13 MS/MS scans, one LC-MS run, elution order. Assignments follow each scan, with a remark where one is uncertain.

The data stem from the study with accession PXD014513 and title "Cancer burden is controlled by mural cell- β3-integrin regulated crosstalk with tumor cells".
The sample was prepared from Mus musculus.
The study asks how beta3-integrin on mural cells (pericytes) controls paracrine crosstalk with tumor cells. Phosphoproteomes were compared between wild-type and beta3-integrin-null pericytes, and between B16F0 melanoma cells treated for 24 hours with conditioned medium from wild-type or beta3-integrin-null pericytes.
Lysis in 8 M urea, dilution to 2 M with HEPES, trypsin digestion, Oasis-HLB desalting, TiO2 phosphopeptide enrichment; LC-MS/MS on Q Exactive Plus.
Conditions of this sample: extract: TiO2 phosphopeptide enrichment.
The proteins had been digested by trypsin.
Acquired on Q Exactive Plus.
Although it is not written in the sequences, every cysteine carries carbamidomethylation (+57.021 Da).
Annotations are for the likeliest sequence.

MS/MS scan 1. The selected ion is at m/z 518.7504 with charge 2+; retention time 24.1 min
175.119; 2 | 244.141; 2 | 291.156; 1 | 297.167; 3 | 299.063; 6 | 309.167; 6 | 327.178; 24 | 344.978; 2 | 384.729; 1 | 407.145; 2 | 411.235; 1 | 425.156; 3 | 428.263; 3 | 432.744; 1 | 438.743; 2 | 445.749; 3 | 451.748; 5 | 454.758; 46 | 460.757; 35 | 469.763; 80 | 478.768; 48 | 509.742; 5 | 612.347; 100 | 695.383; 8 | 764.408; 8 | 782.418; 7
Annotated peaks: 175.119 (y1); 428.263 (y4); 612.347 (y6); 244.141 (b2); 425.156 (b3); 411.235 (y4-17); 695.383 (y7-98); 782.418 (y8-98); 327.178 (b3-98); 407.145 (b3-18); 764.408 (b8-98); 469.763 (p-98^2+); 509.742 (p-18^2+)
Sequences that fit: {"RST[Phospho]PSGPVR": "98%"}
Modified residues: phosphorylation on T3; Intensity explained: 60%

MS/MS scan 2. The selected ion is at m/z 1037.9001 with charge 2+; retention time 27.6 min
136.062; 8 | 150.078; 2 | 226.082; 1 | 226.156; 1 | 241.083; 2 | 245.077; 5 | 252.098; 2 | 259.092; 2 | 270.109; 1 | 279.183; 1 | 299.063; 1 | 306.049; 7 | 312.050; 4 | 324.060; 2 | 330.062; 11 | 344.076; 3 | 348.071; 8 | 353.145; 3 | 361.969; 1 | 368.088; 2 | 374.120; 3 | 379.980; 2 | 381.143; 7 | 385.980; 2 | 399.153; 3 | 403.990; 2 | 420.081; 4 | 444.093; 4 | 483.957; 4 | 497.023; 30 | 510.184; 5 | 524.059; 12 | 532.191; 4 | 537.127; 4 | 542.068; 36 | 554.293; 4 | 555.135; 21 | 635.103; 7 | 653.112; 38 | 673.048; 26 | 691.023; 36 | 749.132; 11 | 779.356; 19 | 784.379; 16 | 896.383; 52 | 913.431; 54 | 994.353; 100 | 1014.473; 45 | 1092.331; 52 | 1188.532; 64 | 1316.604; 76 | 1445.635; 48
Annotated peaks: 226.156 (b2); 554.293 (b5); 784.379 (b7); 913.431 (b8); 1014.473 (b9); 1188.532 (b11); 1316.604 (b12); 1445.635 (b13); 245.077 (y2-18); 374.120 (y3-18); 532.191 (y5-98); 279.183 (b3-18); 896.383 (b8-17); 241.083 (int EE-18); 259.092 (int EE)
Sequences that fit: {"KPAQETEETSSQES[Phospho]AEED": "90%"}
Modified residues: phosphorylation on S14; Intensity explained: 44%; From protein: High mobility group protein HMGI-C (Hmga2, P52927); Position in protein: 91-108

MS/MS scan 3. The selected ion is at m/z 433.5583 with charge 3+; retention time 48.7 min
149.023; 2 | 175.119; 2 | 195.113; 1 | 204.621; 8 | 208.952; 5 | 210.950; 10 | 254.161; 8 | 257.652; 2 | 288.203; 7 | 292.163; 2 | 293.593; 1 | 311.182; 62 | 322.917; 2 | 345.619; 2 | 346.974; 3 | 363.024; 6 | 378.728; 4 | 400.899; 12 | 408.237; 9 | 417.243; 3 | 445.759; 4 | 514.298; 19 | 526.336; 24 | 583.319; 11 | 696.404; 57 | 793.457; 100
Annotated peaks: 175.119 (y1); 288.203 (y2); 417.243 (y3); 514.298 (y4); 257.652 (y4^2+); 254.161 (b2); 311.182 (b3); 408.237 (b4); 204.621 (b4^2+); 583.319 (y5-98); 292.163 (y5-98^2+); 696.404 (y6-98); 793.457 (y7-98); 445.759 (y8-98^2+); 400.899 (p-98^3+); 195.113 (int PP)
Sequences that fit: {"RPGPPLS[Phospho]PEIR": "99%"}
Modified residues: phosphorylation on S7; Intensity explained: 84%; From protein: Chromosome alignment-maintaining phosphoprotein 1 (Champ1, Q8K327); Position in protein: 410-420

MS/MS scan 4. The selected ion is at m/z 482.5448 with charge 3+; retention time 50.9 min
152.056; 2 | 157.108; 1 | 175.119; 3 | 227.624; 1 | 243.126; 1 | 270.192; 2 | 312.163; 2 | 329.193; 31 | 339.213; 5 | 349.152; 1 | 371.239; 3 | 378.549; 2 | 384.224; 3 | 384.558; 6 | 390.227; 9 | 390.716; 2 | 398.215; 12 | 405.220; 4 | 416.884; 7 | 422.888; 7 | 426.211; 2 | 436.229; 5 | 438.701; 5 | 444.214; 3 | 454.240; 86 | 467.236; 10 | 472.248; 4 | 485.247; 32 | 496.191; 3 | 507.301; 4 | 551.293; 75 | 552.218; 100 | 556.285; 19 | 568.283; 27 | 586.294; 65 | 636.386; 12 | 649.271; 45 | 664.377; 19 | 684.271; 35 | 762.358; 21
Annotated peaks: 175.119 (y1); 329.193 (y3); 496.191 (y4); 684.271 (y6); 270.192 (b2); 552.218 (b4); 649.271 (b5); 762.358 (b6); 157.108 (y1-18); 312.163 (y3-17); 398.215 (y4-98); 485.247 (y5-98); 243.126 (y5-98^2+); 586.294 (y6-98); 438.701 (y8-18^2+); 339.213 (b3-98); 454.240 (b4-98); 227.624 (b4-98^2+); 551.293 (b5-98); 664.377 (b6-98)
Sequences that fit: {"RIS[Phospho]DPLTSS[Phospho]PGR": "98%"}
Modified residues: phosphorylation on S3 and phosphorylation on S9; Intensity explained: 81%; From protein: DNA replication licensing factor MCM2 (Mcm2, P97310); Position in protein: 19-30

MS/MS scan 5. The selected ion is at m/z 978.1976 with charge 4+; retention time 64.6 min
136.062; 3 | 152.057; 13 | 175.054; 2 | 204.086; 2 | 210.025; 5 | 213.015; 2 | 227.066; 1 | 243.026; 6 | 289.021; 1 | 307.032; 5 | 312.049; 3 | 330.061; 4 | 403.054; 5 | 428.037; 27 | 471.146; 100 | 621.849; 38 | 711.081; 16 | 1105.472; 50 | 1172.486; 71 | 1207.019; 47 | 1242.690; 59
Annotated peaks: 1242.690 (y12); 621.849 (y12^2+); 1172.486 (b11)
Sequences that fit: {"DREEAAAAENDPES[Phospho]PAEASDHGLPQPPDTSTVSVIVK": "50%", "DREEAAAAENDPESPAEAS[Phospho]DHGLPQPPDTSTVSVIVK": "10%", "none of these": "40%"}
Localization is not certain.

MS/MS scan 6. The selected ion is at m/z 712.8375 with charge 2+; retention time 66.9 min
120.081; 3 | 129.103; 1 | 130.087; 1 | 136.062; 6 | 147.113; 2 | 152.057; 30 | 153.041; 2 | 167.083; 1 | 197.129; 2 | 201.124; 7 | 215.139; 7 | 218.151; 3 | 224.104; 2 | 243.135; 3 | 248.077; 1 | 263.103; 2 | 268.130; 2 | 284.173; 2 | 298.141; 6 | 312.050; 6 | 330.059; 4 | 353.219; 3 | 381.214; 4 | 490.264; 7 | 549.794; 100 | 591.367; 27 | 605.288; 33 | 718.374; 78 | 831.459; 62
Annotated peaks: 147.113 (y1); 218.151 (y2); 490.264 (y5); 605.288 (y6); 718.374 (y7); 831.459 (y8); 129.103 (y1-18); 130.087 (y1-17); 549.794 (y11-98^2+); 298.141 (b3-98); 201.124 (a2); 197.129 (int TL-18); 215.139 (int TL)
Sequences that fit: {"DLS[Phospho]PTLLDNSAAK": "99%"}
Modified residues: phosphorylation on S3; Intensity explained: 76%; From protein: CTTNBP2 N-terminal-like protein (Cttnbp2nl, Q99LJ0); Position in protein: 486-498

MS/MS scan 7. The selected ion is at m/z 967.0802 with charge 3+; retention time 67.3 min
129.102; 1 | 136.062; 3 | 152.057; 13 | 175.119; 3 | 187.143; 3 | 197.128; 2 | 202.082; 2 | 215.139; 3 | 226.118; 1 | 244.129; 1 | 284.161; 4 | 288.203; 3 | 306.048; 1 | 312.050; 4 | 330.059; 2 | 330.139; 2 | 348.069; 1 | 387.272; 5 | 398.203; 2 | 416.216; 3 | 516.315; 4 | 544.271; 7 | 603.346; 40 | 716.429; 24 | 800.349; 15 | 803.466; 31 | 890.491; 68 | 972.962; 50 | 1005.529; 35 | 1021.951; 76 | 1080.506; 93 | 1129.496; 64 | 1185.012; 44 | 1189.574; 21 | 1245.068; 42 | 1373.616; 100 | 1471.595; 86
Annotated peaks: 175.119 (y1); 288.203 (y2); 387.272 (y3); 516.315 (y4); 603.346 (y5); 716.429 (y6); 803.466 (y7); 890.491 (y8); 1005.529 (y9); 215.139 (b2); 416.216 (b4); 544.271 (b5); 1189.574 (y11-98); 1471.595 (y13-98); 800.349 (y14-98^2+); 1021.951 (y19-98^2+); 1129.496 (y21-98^2+); 197.128 (b2-18); 284.161 (b3-18); 398.203 (b4-18); 187.143 (a2); 202.082 (int SN); 244.129 (int DK); 330.139 (int SNQ)
Sequences that fit: {"LTSNQSQGSALDKS[Phospho]DDS[Phospho]DSSLSEVLR": "95%"}
Modified residues: phosphorylation on S14 and phosphorylation on S17; Intensity explained: 59%; From protein: Kinesin-like protein KIF21B (Kif21b, Q9QXL1); Position in protein: 1258-1283

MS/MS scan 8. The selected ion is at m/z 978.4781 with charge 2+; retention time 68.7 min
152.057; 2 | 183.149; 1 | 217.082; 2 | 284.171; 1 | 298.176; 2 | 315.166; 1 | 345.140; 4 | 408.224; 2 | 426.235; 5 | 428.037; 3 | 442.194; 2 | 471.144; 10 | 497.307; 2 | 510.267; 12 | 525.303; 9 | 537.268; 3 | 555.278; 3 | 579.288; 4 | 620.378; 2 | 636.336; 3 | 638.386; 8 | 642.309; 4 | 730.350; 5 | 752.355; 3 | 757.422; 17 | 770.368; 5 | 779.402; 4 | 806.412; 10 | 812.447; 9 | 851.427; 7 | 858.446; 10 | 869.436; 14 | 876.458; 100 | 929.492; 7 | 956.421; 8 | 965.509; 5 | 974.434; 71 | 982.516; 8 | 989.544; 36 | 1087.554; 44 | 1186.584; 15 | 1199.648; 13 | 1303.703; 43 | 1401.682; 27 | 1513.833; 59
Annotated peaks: 284.171 (y2); 510.267 (y4); 974.434 (y8); 1186.584 (y10); 1401.682 (y12); 806.412 (y14^2+); 217.082 (b2); 345.140 (b3); 442.194 (b4); 555.278 (b5); 642.309 (b6); 770.368 (b7); 869.436 (b8); 982.516 (b9); 579.288 (y5-98); 779.402 (y7-98); 876.458 (y8-98); 956.421 (y8-18); 989.544 (y9-98); 1303.703 (y12-98); 1513.833 (y14-98); 757.422 (y14-98^2+); 537.268 (b5-18); 752.355 (b7-18); 851.427 (b8-18); 929.492 (p-98^2+); 298.176 (int PLS); 315.166 (int SQV); 426.235 (int QPLS); 525.303 (int PLSQV); 638.386 (int PLSQVL)
Sequences that fit: {"SEQPLSQVLPSLS[Phospho]PEHK": "95%"}
Modified residues: phosphorylation on S13; Intensity explained: 82%; From protein: Serine/arginine repetitive matrix protein 2 (Srrm2, Q8BTI8); Position in protein: 1204-1220

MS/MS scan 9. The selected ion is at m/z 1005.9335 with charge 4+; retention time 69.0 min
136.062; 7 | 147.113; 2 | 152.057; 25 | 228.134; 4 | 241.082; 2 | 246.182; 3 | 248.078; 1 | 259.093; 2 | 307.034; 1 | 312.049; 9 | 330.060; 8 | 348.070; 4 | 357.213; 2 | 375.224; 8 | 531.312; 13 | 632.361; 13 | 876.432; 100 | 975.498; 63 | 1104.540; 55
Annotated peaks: 147.113 (y1); 246.182 (y2); 375.224 (y3); 531.312 (y5); 632.361 (y6); 876.432 (y8); 975.498 (y9); 1104.540 (y10); 228.134 (b2); 357.213 (y3-18); 241.082 (int EE-18); 259.093 (int EE)
Sequences that fit: {"VQGEAVS[Phospho]NIQENTQT[Phospho]PTVQEESEEEEVDETGVEVK": "20%", "VQGEAVSNIQENTQT[Phospho]PTVQEES[Phospho]EEEEVDETGVEVK": "20%", "VQGEAVS[Phospho]NIQENTQTPTVQEES[Phospho]EEEEVDETGVEVK": "10%", "VQGEAVSNIQENT[Phospho]QT[Phospho]PTVQEESEEEEVDETGVEVK": "10%", "none of these": "40%"}
Localization is not certain.

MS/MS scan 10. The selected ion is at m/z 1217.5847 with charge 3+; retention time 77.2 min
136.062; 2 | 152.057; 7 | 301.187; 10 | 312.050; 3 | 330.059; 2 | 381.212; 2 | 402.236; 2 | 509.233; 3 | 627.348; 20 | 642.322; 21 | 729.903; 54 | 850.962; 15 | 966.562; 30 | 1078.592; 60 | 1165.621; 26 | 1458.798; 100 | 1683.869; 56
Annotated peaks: 301.187 (y3); 402.236 (y4); 627.348 (y7); 1078.592 (y12); 1165.621 (y13); 1458.798 (y16); 729.903 (y16^2+); 381.212 (int SPPV)
Sequences that fit: {"AMVADNSVGDIES[Phospho]PVTPSTPGSPPVSPGPLSPGATPGK": "15%", "AMVADNSVGDIESPVTPST[Phospho]PGSPPVSPGPLSPGATPGK": "15%", "AMVADNSVGDIESPVT[Phospho]PSTPGSPPVSPGPLSPGATPGK": "10%", "AMVADNSVGDIESPVTPS[Phospho]TPGSPPVSPGPLSPGATPGK": "10%", "none of these": "50%"}
Localization is not certain.

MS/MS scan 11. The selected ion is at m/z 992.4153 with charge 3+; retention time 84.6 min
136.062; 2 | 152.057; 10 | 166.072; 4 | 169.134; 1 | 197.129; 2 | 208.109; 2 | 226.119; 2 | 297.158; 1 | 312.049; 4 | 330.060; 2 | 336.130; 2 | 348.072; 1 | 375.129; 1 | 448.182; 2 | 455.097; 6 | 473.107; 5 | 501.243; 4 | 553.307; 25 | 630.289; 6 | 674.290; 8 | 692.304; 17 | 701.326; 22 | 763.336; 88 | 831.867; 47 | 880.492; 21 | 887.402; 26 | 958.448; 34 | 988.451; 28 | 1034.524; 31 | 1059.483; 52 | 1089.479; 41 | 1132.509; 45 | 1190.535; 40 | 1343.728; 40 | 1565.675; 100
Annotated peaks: 501.243 (y3); 630.289 (y4); 701.326 (y5); 887.402 (y6); 958.448 (y7); 1089.479 (y8); 1190.535 (y9); 1565.675 (y12); 831.867 (y13^2+); 336.130 (b3); 692.304 (b7); 763.336 (b8); 988.451 (b10); 1059.483 (b11); 674.290 (b7-18); 226.119 (int PQ); 297.158 (int APQ)
Sequences that fit: {"[Gln->pyro-Glu]-QSHPTSAAPQASS[Phospho]PPDYTMAWAEYYR": "80%", "[Gln->pyro-Glu]-QSHPTSAAPQAS[Phospho]SPPDYTMAWAEYYR": "15%"}
Localization is not certain.
From protein: Far upstream element (FUSE) binding protein 3 (Fubp3, Q3TIX6); Position in protein: 524-549

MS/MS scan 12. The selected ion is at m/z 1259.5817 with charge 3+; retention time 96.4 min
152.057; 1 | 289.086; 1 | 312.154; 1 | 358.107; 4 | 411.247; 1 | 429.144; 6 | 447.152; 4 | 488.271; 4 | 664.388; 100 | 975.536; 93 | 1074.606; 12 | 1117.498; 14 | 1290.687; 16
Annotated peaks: 411.247 (y3); 664.388 (y6); 975.536 (y9); 488.271 (y9^2+); 1074.606 (y10); 1290.687 (y12); 289.086 (b2); 447.152 (b4); 358.107 (b3-18); 429.144 (b4-18); 312.154 (int DVP)
Sequences that fit: {"[Acetyl]-MDSASQDINLNS[Phospho]PNKGVLSDFMTDVPVDPGVVHR": "40%", "[Acetyl]-MDSASQDINLNSPNKGVLS[Phospho]DFMTDVPVDPGVVHR": "15%", "none of these": "45%"}
Localization is not certain.

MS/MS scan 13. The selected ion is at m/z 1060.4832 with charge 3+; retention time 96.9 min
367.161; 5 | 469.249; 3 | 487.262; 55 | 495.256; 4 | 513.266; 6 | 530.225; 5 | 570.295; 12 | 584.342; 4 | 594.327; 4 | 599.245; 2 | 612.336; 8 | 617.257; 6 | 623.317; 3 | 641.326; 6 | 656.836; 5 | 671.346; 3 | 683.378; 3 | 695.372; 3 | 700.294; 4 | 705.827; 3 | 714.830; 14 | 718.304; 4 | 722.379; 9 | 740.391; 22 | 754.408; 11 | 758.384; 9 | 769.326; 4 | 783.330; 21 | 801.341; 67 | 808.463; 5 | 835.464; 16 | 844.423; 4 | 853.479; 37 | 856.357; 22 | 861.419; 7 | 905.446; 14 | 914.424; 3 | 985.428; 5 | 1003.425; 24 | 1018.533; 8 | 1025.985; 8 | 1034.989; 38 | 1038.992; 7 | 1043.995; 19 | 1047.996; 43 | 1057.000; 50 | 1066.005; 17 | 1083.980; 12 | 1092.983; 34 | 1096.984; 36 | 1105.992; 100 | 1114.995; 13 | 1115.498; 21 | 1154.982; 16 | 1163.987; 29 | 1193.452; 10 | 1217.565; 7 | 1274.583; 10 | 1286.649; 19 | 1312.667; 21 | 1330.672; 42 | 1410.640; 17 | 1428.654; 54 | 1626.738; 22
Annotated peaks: 487.262 (y5); 769.326 (y7); 856.357 (y8); 1003.425 (y9); 1217.565 (y11); 1274.583 (y12); 1428.654 (y14); 714.830 (y14^2+); 1163.987 (y22^2+); 513.266 (b6); 612.336 (b7); 740.391 (b8); 853.479 (b9); 469.249 (y5-18); 570.295 (y6-98); 671.346 (y7-98); 758.384 (y8-98); 905.446 (y9-98); 1018.533 (y10-98); 1330.672 (y14-98); 1410.640 (y14-18); 705.827 (y14-18^2+); 1114.995 (y22-98^2+); 1154.982 (y22-18^2+); 495.256 (b6-18); 594.327 (b7-18); 722.379 (b8-18); 835.464 (b9-18); 584.342 (a7); 367.161 (int PPGD); 530.225 (int PPGDY); 1115.498 (y22-98^2+ isotope)
Sequences that fit: {"VALGDGVQLPPGDYS[Phospho]TTPGGTLFSTT[Phospho]PGGTR": "40%", "VALGDGVQLPPGDYSTT[Phospho]PGGTLFSTT[Phospho]PGGTR": "30%", "VALGDGVQLPPGDYST[Phospho]TPGGTLFSTT[Phospho]PGGTR": "10%", "none of these": "20%"}
Localization is not certain.